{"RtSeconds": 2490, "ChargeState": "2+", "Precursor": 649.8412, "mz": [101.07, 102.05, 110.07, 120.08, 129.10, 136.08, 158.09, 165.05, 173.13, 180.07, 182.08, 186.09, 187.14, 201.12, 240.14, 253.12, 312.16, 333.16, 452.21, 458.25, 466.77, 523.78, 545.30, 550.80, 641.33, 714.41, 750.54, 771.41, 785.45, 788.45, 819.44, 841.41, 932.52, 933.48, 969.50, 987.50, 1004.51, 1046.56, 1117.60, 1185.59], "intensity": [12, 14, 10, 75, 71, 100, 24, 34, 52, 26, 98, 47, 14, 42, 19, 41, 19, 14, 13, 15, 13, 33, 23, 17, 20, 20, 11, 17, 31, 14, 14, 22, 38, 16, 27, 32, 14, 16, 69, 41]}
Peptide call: LSEKKQAFNAY (confidence 99%)
PTMs: none
Chemical formula: C59H91N15O18
Share of listed intensity explained: 70%
Cleavages seen: 8 of 10
Precursor neutral mass: 1297.668 Da
Annotation:
182.08 y1
253.12 y2
841.41 y7
1185.59 y10
201.12 b2
714.41 b6
785.45 b7
932.52 b8
466.77 b8 2+
1046.56 b9
523.78 b9 2+
1117.60 b10
312.16 b3-H2O
458.25 b8-NH3 2+
173.13 a2
641.33 prec-NH3 2+
158.09 int NA-CO
186.09 int NA
333.16 int AFN
101.07 immonium Q
102.05 immonium E
120.08 immonium F
136.08 immonium Y

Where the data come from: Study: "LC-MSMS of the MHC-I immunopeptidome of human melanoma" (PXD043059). The sample under study is from Homo sapiens. Recorded for this sample: extract: MHC class I immunoprecipitated peptides. There was no protease digestion in this experiment. Spectrometer: orbitrap.